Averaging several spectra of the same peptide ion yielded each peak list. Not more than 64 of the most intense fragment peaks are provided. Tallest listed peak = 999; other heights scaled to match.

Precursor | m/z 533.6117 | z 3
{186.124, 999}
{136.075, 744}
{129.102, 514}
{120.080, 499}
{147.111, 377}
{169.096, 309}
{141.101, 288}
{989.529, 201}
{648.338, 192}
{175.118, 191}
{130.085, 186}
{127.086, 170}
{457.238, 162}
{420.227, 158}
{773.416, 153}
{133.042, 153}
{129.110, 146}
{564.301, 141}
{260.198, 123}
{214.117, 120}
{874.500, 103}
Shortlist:
- NVGTTHDLLDIC[Carbamidomethyl]LK (confident, 99%)
Calculated monoisotopic mass: 1597.8134 Da; Explained intensity: 53%; Order not fixed by the main ion series: N1-V2, G3-H6, D10-I11
Peak annotations:
y1-H2O: 129.102
y1-NH3: 130.085
imm(C(cam)): 133.042
y1: 147.111
a2: 186.124
b2: 214.117
y2: 260.198
y3: 420.227
y5: 648.338
y7: 874.500
y8: 989.529

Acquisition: Organism(s): Homo sapiens. The technique used to fragment the peptides was HCD.